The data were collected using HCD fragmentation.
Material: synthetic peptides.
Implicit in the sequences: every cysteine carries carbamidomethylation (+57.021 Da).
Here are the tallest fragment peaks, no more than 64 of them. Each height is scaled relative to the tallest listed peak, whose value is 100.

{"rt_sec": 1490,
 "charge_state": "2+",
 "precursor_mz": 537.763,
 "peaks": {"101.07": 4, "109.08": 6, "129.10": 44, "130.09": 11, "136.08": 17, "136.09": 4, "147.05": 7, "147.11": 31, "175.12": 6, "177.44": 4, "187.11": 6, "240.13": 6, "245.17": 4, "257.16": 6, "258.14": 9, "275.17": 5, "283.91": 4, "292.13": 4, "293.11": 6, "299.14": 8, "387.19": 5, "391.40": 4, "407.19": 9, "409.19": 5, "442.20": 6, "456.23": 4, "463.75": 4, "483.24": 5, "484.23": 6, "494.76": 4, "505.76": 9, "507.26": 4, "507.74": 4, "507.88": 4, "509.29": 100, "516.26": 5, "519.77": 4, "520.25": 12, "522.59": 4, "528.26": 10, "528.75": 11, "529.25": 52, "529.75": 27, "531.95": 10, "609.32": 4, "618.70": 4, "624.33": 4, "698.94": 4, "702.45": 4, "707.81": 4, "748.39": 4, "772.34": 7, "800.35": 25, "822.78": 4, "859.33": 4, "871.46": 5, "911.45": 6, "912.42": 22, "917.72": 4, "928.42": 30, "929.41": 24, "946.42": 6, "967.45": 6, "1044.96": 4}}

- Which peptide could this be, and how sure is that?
  YYRWMQK (confidence 95%)

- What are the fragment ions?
  101.07 -> imm. Q, 129.10 -> y1-H2O, 130.09 -> y1-NH3, 136.08 -> imm. Y, 147.11 -> y1, 257.16 -> y2-H2O, 258.14 -> y2-NH3, 275.17 -> y2, 299.14 -> a2, 456.23 -> y6++, 483.24 -> b3, 528.75 -> prec-H2O++, 529.25 -> prec-NH3++, 748.39 -> y5, 800.35 -> b5, 911.45 -> y6, 928.42 -> b6

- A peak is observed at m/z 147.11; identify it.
  Ion: y1. m/z: 147.11. Corresponds to the last residue (K), charge 1+.

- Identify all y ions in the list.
  y1, y2, y5 and y6.

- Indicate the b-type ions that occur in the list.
  b3, b5 and b6.